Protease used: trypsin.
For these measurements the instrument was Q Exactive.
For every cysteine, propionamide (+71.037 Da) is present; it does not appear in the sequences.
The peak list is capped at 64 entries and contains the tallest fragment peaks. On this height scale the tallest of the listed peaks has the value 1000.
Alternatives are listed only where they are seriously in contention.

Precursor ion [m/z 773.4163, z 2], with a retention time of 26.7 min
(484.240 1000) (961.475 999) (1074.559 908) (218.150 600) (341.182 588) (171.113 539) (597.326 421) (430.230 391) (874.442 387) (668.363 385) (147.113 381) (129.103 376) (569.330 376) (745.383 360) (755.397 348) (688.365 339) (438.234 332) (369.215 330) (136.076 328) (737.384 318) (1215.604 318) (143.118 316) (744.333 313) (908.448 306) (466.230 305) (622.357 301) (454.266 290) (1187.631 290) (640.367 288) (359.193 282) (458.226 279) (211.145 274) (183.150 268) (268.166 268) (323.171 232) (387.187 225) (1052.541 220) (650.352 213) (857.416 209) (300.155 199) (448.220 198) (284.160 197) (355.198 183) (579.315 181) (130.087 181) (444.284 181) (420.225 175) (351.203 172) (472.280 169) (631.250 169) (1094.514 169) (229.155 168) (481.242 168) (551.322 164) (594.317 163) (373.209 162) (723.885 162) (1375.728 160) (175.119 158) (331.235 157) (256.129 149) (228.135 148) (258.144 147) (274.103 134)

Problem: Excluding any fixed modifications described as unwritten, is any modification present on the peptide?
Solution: No, nothing to report.

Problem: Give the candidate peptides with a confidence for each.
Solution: VASTIISHDAGYIAK (prob. 0.99)

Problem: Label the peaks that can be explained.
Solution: {"y9": 961.475, "y10": 1074.559, "y2": 218.150, "b4-H2O": 341.182, "b2": 171.113, "y8": 874.442, "y1": 147.113, "y1-H2O": 129.103, "y13^2": 688.365, "imm. Y": 136.076, "y7": 737.384, "b12": 1215.604, "a2": 143.118, "y6": 622.357, "b5-H2O": 454.266, "b4": 359.193, "b11": 1052.541, "y8-NH3": 857.416, "y1-NH3": 130.087, "a5": 444.284, "b5": 472.280, "y9^2": 481.242, "y5": 551.322, "int(ASTI)": 373.209, "y14^2": 723.885, "y13": 1375.728, "y3": 331.235, "b3": 258.144}

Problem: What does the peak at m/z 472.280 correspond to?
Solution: It is b5 at m/z 472.280: the first 5 residues (VASTI), charge 1+.